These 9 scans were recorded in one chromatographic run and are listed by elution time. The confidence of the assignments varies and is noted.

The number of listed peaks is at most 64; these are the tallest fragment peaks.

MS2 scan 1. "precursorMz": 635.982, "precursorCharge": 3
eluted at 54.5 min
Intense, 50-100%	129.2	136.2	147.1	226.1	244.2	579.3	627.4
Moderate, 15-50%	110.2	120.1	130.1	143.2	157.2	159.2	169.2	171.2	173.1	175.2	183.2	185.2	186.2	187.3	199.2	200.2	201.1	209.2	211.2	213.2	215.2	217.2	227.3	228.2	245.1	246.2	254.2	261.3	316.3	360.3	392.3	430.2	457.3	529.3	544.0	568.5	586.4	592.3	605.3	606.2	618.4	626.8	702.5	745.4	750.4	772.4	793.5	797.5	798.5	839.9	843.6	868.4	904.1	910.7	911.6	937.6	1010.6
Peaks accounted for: 147.1 is y1 +K, 244.2 is y2 +P, 457.3 is y4 +NV, 586.4 is y5 +E, 772.4 is y6 +W, 839.9 is y14^2, 228.2 is b2 +IN, 843.6 is b8, 129.2 is y1-18, 226.1 is y2-18, 211.2 is b2-17, 200.2 is a2, 136.2 is Imm-Y, 159.2 is Imm-W
Peptide: INN[Deamidated]GKTDVYQWENVPK [likely]
Observed mass: 1904.924 Da

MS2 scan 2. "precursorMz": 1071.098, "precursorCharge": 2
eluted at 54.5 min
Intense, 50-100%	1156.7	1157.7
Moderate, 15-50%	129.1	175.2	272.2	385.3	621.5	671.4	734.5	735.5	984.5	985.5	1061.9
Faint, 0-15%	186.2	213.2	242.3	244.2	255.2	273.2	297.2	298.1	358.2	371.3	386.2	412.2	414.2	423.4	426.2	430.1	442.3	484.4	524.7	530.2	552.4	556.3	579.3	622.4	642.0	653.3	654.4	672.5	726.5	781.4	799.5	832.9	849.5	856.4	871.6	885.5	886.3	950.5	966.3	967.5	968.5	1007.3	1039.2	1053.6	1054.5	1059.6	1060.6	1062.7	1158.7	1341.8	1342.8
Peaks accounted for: 175.2 is y1 +R, 272.2 is y2 +P, 385.3 is y3 +L, 484.4 is y4 +V, 621.5 is y5 +H, 734.5 is y6 +I, 849.5 is y7 +D, 1059.6 is y9 +PL, 1156.7 is y10 +P, 1341.8 is y12 +GK, 885.5 is y16^2, 242.3 is b2 +IK, 371.3 is b3 +E, 442.3 is b4 +A, 556.3 is b5 +N, 671.4 is b6 +D, 799.5 is b7 +Q, 856.4 is b8 +G, 984.5 is b9 +K, 255.2 is y2-17, 726.5 is y13-18^2, 653.3 is b6-18, 781.4 is b7-18, 967.5 is b9-17, 414.2 is a4, 1053.6 is a10, 1061.9 is prec-18^2, 386.2 is y3 isotope, 622.4 is y5 isotope, 672.5 is b6 isotope, 968.5 is b9-17 isotope
Peptide: IKEANDQGKPPLDIHVLPR via the M+1 peak [near certain]
Chemical formula: C95H158N28O28; Intensity explained: 54%; Bonds covered: 16 of 18; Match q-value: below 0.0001; Observed mass: 2140.181 Da (M+1 peak); Residues the ladder does not order: I1-K2, P11-L12

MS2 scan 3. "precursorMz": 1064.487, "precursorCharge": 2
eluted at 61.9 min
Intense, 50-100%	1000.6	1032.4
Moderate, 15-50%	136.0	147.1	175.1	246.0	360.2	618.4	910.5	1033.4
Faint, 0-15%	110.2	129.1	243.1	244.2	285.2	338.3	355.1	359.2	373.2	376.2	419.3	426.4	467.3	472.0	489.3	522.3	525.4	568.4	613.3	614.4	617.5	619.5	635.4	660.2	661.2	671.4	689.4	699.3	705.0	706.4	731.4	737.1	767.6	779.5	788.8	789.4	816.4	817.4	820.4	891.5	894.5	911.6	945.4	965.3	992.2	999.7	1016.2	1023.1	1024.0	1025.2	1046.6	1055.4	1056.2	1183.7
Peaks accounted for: 147.1 is y1 +K, 360.2 is y3 +NV, 489.3 is y4 +E, 618.4 is y5 +E, 731.4 is y6 +I, 894.5 is y7 +Y, 1183.7 is y10 +AAF, 689.4 is b6, 817.4 is b7 +Q, 945.4 is b8 +Q, 699.3 is b12^2, 820.4 is b14^2 +IE, 129.1 is y1-18, 671.4 is b6-18, 661.2 is a6, 1055.4 is prec-18^2, 110.2 is Imm-H, 619.5 is y5 isotope
Peptide: YGEN[Deamidated]SHQQAAFYIEENVK [likely]; YGENSHQ[Deamidated]QAAFYIEENVK [long shot]
These differ only in where the modification sits.
Observed mass: 2126.959 Da

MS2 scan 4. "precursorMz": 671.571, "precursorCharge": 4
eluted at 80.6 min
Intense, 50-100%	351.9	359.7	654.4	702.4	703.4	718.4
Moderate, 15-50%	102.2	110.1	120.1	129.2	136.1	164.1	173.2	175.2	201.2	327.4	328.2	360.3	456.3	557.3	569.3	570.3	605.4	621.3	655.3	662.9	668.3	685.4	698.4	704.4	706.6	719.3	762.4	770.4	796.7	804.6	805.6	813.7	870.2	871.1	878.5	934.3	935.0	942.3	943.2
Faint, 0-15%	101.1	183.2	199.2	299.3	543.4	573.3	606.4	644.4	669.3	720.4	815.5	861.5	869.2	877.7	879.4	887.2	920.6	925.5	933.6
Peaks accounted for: 175.2 is y1 +R, 605.4 is y5, 702.4 is y6 +P, 351.9 is y6^2, 573.3 is y10^2, 861.5 is y15^2, 935.0 is y16^2 +M[Oxidation], 164.1 is b1 +[Delta:H(2)C(2)]-H, 456.3 is b3 +YE, 569.3 is b4 +I, 668.3 is b5 +V, 815.5 is b6 +F, 813.7 is b13^2, 942.3 is b15^2 +EQ, 685.4 is y6-17, 299.3 is a2, 110.1 is Imm-H, 120.1 is Imm-F, 136.1 is Imm-Y, 606.4 is y5 isotope, 669.3 is b5 isotope, 703.4 is y6 isotope
Peptide: [Delta:H(2)C(2)]-HYEIVFM[Oxidation]VHPDQSEQVPGMIER [toss-up]; [Delta:H(2)C(2)]-HYEIVFMVHPDQSEQVPGM[Oxidation]IER [long shot]
These differ only in where the modification sits.
Observed mass: 2682.255 Da

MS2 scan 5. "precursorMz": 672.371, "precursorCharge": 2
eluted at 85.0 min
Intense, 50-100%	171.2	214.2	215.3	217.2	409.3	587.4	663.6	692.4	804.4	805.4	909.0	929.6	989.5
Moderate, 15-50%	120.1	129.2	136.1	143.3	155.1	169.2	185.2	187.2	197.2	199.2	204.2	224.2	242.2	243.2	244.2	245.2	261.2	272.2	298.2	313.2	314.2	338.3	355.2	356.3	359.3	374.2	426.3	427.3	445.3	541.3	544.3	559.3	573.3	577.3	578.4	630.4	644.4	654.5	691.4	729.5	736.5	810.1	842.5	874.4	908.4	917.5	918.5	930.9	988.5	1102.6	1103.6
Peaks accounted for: 272.2 is y2 +PR, 359.3 is y3 +S, 577.3 is y5 +SM, 692.4 is y6 +N[Deamidated], 805.4 is y7 +L, 918.5 is y8 +I, 989.5 is y9 +A, 1102.6 is y10 +L, 242.2 is b2 +QL, 355.2 is b3 +L, 426.3 is b4 +A, 224.2 is b2-18, 409.3 is b4-17, 214.2 is a2, 663.6 is prec-18^2, 1103.6 is y10 isotope
Peptide: QLLAILN[Deamidated]SMSPR [very likely]
Chemical formula: C58H102N16O18S; Intensity explained: 30%; Bonds covered: 8 of 11; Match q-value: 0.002; Species: Salmonella phage; Observed mass: 1342.727 Da; Residues the ladder does not order: Q1-L2, S8-M9, P11-R12

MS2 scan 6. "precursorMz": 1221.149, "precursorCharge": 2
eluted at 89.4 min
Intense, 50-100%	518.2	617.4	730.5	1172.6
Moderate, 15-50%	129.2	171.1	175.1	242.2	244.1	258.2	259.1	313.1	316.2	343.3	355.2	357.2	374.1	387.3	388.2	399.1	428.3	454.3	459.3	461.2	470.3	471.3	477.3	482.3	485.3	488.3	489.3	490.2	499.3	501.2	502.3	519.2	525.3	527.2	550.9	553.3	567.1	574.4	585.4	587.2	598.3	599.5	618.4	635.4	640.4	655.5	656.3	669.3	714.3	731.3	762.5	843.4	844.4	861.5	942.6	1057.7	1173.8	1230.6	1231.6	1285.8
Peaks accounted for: 175.1 is y1 +R, 461.2 is y4 +GQT, 518.2 is y5 +G, 617.4 is y6 +V, 730.5 is y7 +L, 843.4 is y8 +I, 942.6 is y9 +V, 1057.7 is y10 +D, 1172.6 is y11 +N[Deamidated], 1285.8 is y12 +I, 171.1 is b2 +VA, 527.2 is b5 +LQD, 598.3 is b6 +A, 655.5 is b7 +G, 258.2 is y2-18, 259.1 is y2-17, 387.3 is y3-17, 501.2 is y5-17, 499.3 is a5, 519.2 is y5 isotope, 618.4 is y6 isotope, 731.3 is y7 isotope, 844.4 is y8 isotope, 1173.8 is y11 isotope
Peptide: VALQDAGLSVSDIN[Deamidated]DVILVGGQTR [toss-up]
Observed mass: 2440.283 Da

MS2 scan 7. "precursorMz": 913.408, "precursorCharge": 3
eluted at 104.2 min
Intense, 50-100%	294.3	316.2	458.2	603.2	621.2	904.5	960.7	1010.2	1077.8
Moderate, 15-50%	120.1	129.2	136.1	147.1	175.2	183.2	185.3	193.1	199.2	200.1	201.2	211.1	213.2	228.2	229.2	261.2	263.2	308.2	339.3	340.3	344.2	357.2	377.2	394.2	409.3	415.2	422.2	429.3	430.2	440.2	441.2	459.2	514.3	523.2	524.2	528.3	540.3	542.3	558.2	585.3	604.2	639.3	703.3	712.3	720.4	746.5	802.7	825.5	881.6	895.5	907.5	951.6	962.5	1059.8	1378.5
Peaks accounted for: 147.1 is y1 +K, 294.3 is y2 +F, 409.3 is y3 +D, 540.3 is y4 +M, 712.3 is y6 +GD, 825.5 is y7 +L, 962.5 is y8 +H, 1378.5 is y12, 746.5 is y13^2 +L, 802.7 is y14^2 +I, 960.7 is y17^2 +LSD, 1010.2 is y18^2 +V, 1059.8 is y19^2 +V, 344.2 is b3 +[Acetyl]-EGD, 458.2 is b4 +N, 621.2 is b5 +Y, 720.4 is b6 +V, 129.2 is y1-18, 523.2 is y4-17, 951.6 is y17-18^2, 211.1 is b2-18, 440.2 is b4-18, 703.3 is b6-17, 201.2 is a2, 316.2 is a3, 603.2 is b5-18 or y16^3, 907.5 is prec-18^3, 120.1 is Imm-F, 136.1 is Imm-Y, 459.2 is b4 isotope
Peptide: [Acetyl]-EGDNYVVLSDILGDEDHLGDMDFK [very likely]
Chemical formula: C118H176N28O45S; Intensity explained: 53%; Bonds covered: 15 of 23; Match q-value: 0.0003; Observed mass: 2737.202 Da; Residues the ladder does not order: E1-D3, L8-D10, G13-D16, G19-D20

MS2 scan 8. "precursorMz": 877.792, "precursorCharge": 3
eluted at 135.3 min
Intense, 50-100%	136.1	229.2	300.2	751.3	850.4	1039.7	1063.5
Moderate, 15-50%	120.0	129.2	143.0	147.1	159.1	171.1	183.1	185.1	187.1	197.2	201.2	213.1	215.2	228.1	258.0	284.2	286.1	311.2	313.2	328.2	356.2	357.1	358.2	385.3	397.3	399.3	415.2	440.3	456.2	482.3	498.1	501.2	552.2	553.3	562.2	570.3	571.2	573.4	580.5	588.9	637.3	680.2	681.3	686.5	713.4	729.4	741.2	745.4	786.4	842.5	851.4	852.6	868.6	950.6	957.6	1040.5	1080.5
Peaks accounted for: 147.1 is y1 +K, 552.2 is y4 +NYQ, 680.2 is y5 +Q, 751.3 is y6 +A, 850.4 is y7 +V, 1063.5 is y9 +NV, 229.2 is b2 +ID, 300.2 is b3 +A, 399.3 is b4 +V, 1080.5 is b11-17, 201.2 is a2, 136.1 is Imm-Y, 159.1 is Imm-W, 851.4 is y7 isotope
Peptide: IDAVVASLAAWNDQLNVVAQNYQK via the M+1 peak [very likely]
Chemical formula: C117H184N32O37; Intensity explained: 29%; Bonds covered: 9 of 23; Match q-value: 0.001; Species: Salmonella phage; Observed mass: 2630.354 Da (M+1 peak); Residues the ladder does not order: I1-D2, V5-L15, N16-V17, N21-Q23

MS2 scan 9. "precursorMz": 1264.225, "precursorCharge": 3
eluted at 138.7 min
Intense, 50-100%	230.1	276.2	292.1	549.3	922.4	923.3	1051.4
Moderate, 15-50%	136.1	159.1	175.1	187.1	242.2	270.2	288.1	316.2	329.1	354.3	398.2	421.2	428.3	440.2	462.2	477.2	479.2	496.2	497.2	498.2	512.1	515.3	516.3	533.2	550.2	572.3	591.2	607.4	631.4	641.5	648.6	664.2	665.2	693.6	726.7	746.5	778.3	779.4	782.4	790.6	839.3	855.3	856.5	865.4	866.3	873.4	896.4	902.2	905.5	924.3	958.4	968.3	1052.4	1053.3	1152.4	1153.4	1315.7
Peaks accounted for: 175.1 is y1 +R, 276.2 is y2 +T, 462.2 is y3 +W, 549.3 is y4 +S, 664.2 is y5 +D, 778.3 is y6 +N, 865.4 is y7 +S, 922.4 is y8 +G, 1051.4 is y9 +E, 1152.4 is y10 +T, 187.1 is b2 +GE, 288.1 is b3 +T, 515.3 is b5 +QV, 572.3 is b11^2, 746.5 is b14^2 +YGQ, 398.2 is b4-18, 498.2 is b5-17, 855.3 is b8-17, 968.3 is b9-17, 136.1 is Imm-Y, 159.1 is Imm-W, 1052.4 is y9 isotope
Peptide: GETQVNDQLTGYGQWEYQIQGNQTEGSNDSWTR via the M+1 peak [toss-up]; GETQVNDQ[Deamidated]LTGYGQWEYQIQGNQTEGSNDSWTR [long shot]; GETQVN[Deamidated]DQLTGYGQWEYQIQGNQTEGSNDSWTR [long shot]; GETQVNDQLTGYGQWEYQIQGNQTEGSN[Deamidated]DSWTR [long shot]
Observed mass: 3789.653 Da (M+1 peak)

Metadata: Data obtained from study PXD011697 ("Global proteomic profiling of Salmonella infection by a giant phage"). Taxonomy: Salmonella phage SPN3US. The proteins had been digested by trypsin. Acquisition instrument: Orbitrap Fusion Lumos. Fragment m/z values are accurate only to about 0.5.